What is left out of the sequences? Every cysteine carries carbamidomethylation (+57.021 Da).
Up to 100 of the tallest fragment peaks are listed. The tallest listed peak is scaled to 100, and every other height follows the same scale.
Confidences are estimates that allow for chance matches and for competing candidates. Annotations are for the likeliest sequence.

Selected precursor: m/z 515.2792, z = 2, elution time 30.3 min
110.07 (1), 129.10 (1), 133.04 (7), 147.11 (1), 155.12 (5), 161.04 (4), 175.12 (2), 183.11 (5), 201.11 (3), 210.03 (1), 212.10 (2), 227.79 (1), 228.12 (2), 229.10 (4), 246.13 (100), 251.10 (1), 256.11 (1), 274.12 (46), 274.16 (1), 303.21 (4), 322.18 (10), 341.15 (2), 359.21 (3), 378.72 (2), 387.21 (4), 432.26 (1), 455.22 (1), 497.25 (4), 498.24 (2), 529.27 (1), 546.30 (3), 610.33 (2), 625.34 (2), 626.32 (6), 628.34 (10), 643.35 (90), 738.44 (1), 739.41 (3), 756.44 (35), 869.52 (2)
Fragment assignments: 147.11 (y1), 303.21 (y2), 432.26 (y3), 546.30 (y4), 643.35 (y5), 322.18 (y5^2+), 756.44 (y6), 378.72 (y6^2+), 869.52 (y7), 274.12 (b2), 387.21 (b3), 129.10 (y1-H2O), 529.27 (y4-NH3), 625.34 (y5-H2O), 626.32 (y5-NH3), 739.41 (y6-NH3), 256.11 (b2-H2O), 133.04 (a1), 246.13 (a2), 359.21 (a3), 212.10 (int(PN)), 341.15 (int(PNE)), 497.25 (int(PNER))
Leading candidate: CIIPNERK
Confidence: very strong, 99%
Next best: none
Backbone bonds with an ion: 7 of 7
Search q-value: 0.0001
Protein: Myosin-6 (Myh6, Q02566)
Position in protein: 674-681
Protein's organism: Mus musculus
Observed mass: 1028.544 Da
Residues whose order the peaks leave open: none

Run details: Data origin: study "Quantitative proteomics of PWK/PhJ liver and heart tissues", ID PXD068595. Biological source: Mus musculus. Study of the PWK/PhJ mouse as a model of diet-induced steatohepatitis with cardiac dysfunction. Male and female mice housed at thermoneutral or room temperature were fed chow or Western diet, and liver and heart tissues were profiled by label-free proteomics. Recorded for this sample: strain: PWK/PhJ; material: heart. Protease: trypsin. Instrument and fragmentation method: Orbitrap Exploris 480, HCD.